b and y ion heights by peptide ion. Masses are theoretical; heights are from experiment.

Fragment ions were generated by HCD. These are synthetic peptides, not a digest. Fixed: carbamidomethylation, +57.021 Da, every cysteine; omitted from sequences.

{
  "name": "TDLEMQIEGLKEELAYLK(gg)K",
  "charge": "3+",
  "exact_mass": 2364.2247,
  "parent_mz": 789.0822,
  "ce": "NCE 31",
  "ms2": [[954.019, 100.0, "y15^2+"], [1018.540, 90.0, "y16^2+"], [217.082, 62.0, "b2"], [1075.082, 51.0, "y17^2+"], [824.469, 41.0, "y13^2+"], [888.499, 40.0, "y14^2+"], [736.435, 32.0, "y5"], [330.166, 31.0, "b3"], [767.927, 30.0, "y12^2+"], [389.251, 27.0, "y2"], [665.398, 26.0, "y4"], [459.209, 25.0, "b4"], [703.406, 20.0, "y11^2+"], [502.335, 17.0, "y3"], [1107.604, 17.0, "y8"], [1132.596, 15.0, "y18^2+"], [849.519, 13.0, "y6"], [618.353, 11.0, "y9^2+"], [978.562, 9.0, "y7"], [1235.699, 9.0, "y9"], [718.308, 8.0, "b6"], [147.113, 7.0, "y1"], [590.249, 6.0, "b5"], [1534.848, 6.0, "y12"], [674.895, 5.0, "y10^2+"], [831.392, 5.0, "b7"], [1516.720, 3.0, "b13"], [1647.932, 2.0, "y13"]]
}

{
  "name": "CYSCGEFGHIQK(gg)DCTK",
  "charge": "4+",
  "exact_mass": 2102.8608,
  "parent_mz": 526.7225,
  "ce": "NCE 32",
  "ms2": [[674.327, 100.0, "y10^2+"], [572.282, 47.0, "y8^2+"], [600.793, 44.0, "y9^2+"], [767.359, 42.0, "y12^2+"], [324.101, 40.0, "b2"], [411.133, 36.0, "b3"], [1006.499, 34.0, "y7"], [893.415, 31.0, "y6"], [147.113, 28.0, "y1"], [408.191, 26.0, "y3"], [523.218, 25.0, "y4"], [765.356, 19.0, "y5"], [738.849, 15.0, "y11^2+"], [628.185, 13.0, "b5"], [248.160, 9.0, "y2"], [757.228, 8.0, "b6"], [571.164, 6.0, "b4"], [503.753, 5.0, "y7^2+"], [449.887, 4.0, "y10^3+"]]
}

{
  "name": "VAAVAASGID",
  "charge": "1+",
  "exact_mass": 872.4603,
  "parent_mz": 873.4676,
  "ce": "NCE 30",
  "ms2": [[242.150, 100.0, "b3"], [412.255, 60.0, "b5"], [341.218, 44.0, "b4"], [627.346, 36.0, "b8"], [483.293, 35.0, "b6"], [171.113, 25.0, "b2"], [570.325, 24.0, "b7"], [391.182, 17.0, "y4"], [533.257, 17.0, "y6"], [462.219, 13.0, "y5"], [740.430, 8.0, "b9"]]
}

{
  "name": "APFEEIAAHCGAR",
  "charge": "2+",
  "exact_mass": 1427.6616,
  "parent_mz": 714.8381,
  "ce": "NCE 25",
  "ms2": [[742.341, 100.0, "y7"], [679.320, 90.0, "y12^2+"], [671.304, 69.0, "y6"], [600.267, 53.0, "y5"], [630.793, 50.0, "y11^2+"], [855.425, 46.0, "y8"], [574.251, 38.0, "b5"], [984.468, 38.0, "y9"], [687.335, 35.0, "b6"], [463.208, 30.0, "y4"], [758.372, 27.0, "b7"], [1260.579, 25.0, "y11"], [445.208, 24.0, "b4"], [169.097, 22.0, "b2"], [1113.511, 21.0, "y10"], [966.468, 15.0, "b9"], [316.166, 13.0, "b3"], [829.409, 13.0, "b8"], [303.178, 11.0, "y3"], [557.259, 11.0, "y10^2+"], [175.119, 8.0, "y1"], [1126.499, 7.0, "b10"], [492.738, 6.0, "y9^2+"], [1254.557, 4.0, "b12"], [428.216, 1.0, "y8^2+"]]
}

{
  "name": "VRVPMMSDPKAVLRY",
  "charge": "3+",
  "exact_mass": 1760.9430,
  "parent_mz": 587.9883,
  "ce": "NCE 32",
  "ms2": [[423.763, 100.0, "y7^2+"], [916.438, 62.0, "b8"], [621.372, 50.0, "y5"], [375.237, 11.0, "y6^2+"], [749.467, 11.0, "y6"], [550.335, 10.0, "y4"], [583.338, 7.0, "b5"], [451.266, 5.0, "y3"], [355.245, 4.0, "b3"], [182.081, 3.0, "y1"], [256.177, 3.0, "b2"], [714.379, 3.0, "b6"], [606.815, 2.0, "b11^2+"], [704.360, 2.0, "y12^2+"], [801.411, 2.0, "b7"]]
}

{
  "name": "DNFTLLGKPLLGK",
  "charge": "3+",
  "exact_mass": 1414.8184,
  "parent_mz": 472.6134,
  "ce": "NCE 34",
  "ms2": [[527.355, 100.0, "y5"], [712.472, 78.0, "y7"], [413.281, 76.0, "y8^2+"], [469.823, 67.0, "y9^2+"], [230.077, 65.0, "b2"], [825.556, 44.0, "y8"], [204.134, 36.0, "y2"], [520.347, 36.0, "y10^2+"], [317.218, 28.0, "y3"], [593.882, 26.0, "y11^2+"], [147.113, 25.0, "y1"], [264.181, 25.0, "y5^2+"], [356.739, 21.0, "y7^2+"], [938.640, 11.0, "y9"], [328.229, 8.0, "y6^2+"], [430.302, 8.0, "y4"], [655.450, 7.0, "y6"], [377.146, 4.0, "b3"], [650.903, 2.0, "y12^2+"], [1039.687, 2.0, "y10"], [159.113, 1.0, "y3^2+"], [478.193, 1.0, "b4"]]
}

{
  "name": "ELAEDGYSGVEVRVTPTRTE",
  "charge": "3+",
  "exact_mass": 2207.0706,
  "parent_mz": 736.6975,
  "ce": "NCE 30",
  "ms2": [[883.439, 100.0, "y16^2+"], [825.926, 93.0, "y15^2+"], [983.479, 86.0, "y18^2+"], [715.884, 68.0, "y13^2+"], [947.961, 48.0, "y17^2+"], [672.367, 28.0, "y12^2+"], [243.134, 27.0, "b2"], [797.415, 19.0, "y14^2+"], [529.801, 12.0, "y9^2+"], [314.171, 9.0, "b3"], [594.323, 9.0, "y10^2+"], [603.310, 8.0, "y5"], [148.060, 4.0, "y1"], [704.357, 4.0, "y6"], [803.426, 4.0, "y7"], [443.214, 3.0, "b4"], [643.857, 3.0, "y11^2+"], [480.267, 2.0, "y8^2+"]]
}

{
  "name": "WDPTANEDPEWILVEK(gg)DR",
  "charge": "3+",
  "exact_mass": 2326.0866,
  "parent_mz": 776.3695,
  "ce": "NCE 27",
  "ms2": [[873.479, 100.0, "y6"], [760.395, 84.0, "y5"], [661.326, 63.0, "y4"], [1013.497, 47.0, "y16^2+"], [986.563, 32.0, "y7"], [532.284, 22.0, "y3"], [1155.459, 21.0, "b10"], [302.114, 16.0, "b2"], [1398.738, 15.0, "y10"], [699.872, 13.0, "y10^2+"], [1341.538, 13.0, "b11"], [175.119, 10.0, "y1"], [437.243, 10.0, "y6^2+"], [929.364, 9.0, "b8"], [914.447, 8.0, "y14^2+"], [1172.642, 8.0, "y8"], [380.701, 6.0, "y5^2+"], [571.251, 6.0, "b5"], [586.825, 5.0, "y8^2+"], [290.146, 4.0, "y2"], [685.294, 4.0, "b6"], [814.337, 4.0, "b7"], [331.167, 3.0, "y4^2+"], [493.785, 3.0, "y7^2+"], [878.929, 3.0, "y13^2+"], [1454.622, 3.0, "b12"]]
}

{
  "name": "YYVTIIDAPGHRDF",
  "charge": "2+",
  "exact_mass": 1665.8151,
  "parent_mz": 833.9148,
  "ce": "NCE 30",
  "ms2": [[799.385, 100.0, "y7"], [327.134, 96.0, "b2"], [1027.496, 84.0, "y9"], [728.347, 71.0, "y6"], [914.411, 68.0, "y8"], [1241.627, 54.0, "y11"], [1140.580, 33.0, "y10"], [527.250, 24.0, "b4"], [1340.696, 20.0, "y12"], [426.202, 19.0, "b3"], [621.317, 16.0, "y11^2+"], [670.852, 13.0, "y12^2+"], [437.214, 6.0, "y3"], [640.334, 6.0, "b5"], [166.086, 5.0, "y1"], [514.251, 4.0, "y9^2+"], [570.793, 4.0, "y10^2+"], [631.295, 4.0, "y5"], [574.273, 3.0, "y4"]]
}

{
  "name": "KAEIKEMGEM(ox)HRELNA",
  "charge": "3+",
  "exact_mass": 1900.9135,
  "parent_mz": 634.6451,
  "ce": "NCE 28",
  "ms2": [[887.417, 100.0, "y15^2+"], [851.898, 44.9, "y14^2+"], [730.835, 23.2, "y12^2+"], [849.919, 20.3, "b14^2+"], [739.385, 18.8, "y6"], [787.377, 17.4, "y13^2+"], [793.377, 13.0, "b13^2+"], [204.098, 11.6, "y2"], [602.326, 10.1, "y5"], [200.139, 8.7, "b2"], [442.266, 8.7, "b4"], [602.266, 8.7, "y10^2+"], [906.940, 8.7, "b15^2+"], [329.182, 7.2, "b3"], [370.196, 7.2, "y6^2+"], [443.714, 7.2, "y7^2+"], [536.746, 7.2, "y9^2+"], [650.805, 7.2, "b11^2+"], [728.855, 7.2, "b12^2+"], [886.420, 7.2, "y7"], [1016.508, 7.2, "b9"], [582.275, 5.8, "b10^2+"], [1203.525, 4.3, "y10"]]
}

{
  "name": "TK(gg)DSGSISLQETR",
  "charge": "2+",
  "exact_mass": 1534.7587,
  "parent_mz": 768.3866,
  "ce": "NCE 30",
  "ms2": [[1192.580, 100.0, "y11"], [1077.553, 48.0, "y10"], [733.384, 42.0, "y6"], [990.521, 30.0, "y9"], [344.193, 22.0, "b2"], [459.220, 18.0, "b3"], [276.167, 15.0, "y2"], [533.268, 15.0, "y4"], [846.468, 15.0, "y7"], [933.500, 15.0, "y8"], [405.209, 10.0, "y3"], [646.352, 10.0, "y5"], [717.863, 10.0, "y12^2+"], [175.119, 6.0, "y1"], [803.389, 6.0, "b7"], [546.252, 4.0, "b4"], [690.305, 4.0, "b6"], [402.198, 3.0, "b7^2+"], [603.273, 3.0, "b5"], [890.421, 2.0, "b8"], [1003.505, 2.0, "b9"], [1131.564, 1.0, "b10"]]
}